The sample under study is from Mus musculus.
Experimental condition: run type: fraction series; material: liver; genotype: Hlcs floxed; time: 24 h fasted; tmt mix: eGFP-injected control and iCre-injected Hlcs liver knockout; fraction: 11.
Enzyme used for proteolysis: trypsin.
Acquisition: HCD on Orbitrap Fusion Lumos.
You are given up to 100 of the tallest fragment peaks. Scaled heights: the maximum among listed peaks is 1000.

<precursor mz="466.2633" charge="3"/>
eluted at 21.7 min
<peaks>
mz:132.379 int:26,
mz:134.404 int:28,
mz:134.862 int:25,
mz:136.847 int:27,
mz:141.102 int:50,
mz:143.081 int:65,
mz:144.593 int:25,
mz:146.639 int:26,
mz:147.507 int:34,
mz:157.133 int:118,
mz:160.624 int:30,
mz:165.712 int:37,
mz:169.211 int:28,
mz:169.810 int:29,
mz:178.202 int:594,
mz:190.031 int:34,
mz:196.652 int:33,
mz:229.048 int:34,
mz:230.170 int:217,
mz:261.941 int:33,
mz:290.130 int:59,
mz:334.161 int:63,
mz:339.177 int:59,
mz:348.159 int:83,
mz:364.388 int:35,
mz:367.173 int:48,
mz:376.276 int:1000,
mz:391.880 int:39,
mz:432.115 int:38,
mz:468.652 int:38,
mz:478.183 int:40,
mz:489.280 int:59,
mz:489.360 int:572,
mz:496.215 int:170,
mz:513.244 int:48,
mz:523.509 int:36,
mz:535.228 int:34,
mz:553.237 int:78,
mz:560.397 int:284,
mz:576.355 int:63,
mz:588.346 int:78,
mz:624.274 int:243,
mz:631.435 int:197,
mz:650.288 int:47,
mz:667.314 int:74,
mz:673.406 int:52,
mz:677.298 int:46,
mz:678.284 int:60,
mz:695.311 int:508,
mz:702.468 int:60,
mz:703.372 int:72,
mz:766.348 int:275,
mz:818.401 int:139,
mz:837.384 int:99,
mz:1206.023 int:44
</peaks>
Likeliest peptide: AASHEQAAAALK(tmt)
ID confidence: 99%
Elemental formula: C57[13C]4H102N17[15N]O19
Bond coverage: 9 of 11
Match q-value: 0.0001
Protein's organism: Mus musculus
Order taken from the database: S3-H4
Assigned peaks: 143.08 b2, 230.17 cleaved tag, 339.18 a4, 348.16 b7(2+), 367.17 b4, 376.28 y1, 489.36 y2, 496.22 b5, 560.40 y3, 624.27 b6, 631.44 y4, 667.31 a7, 677.30 b7-H2O, 678.28 b7-NH3, 695.31 b7, 702.47 y5, 766.35 b8, 837.38 b9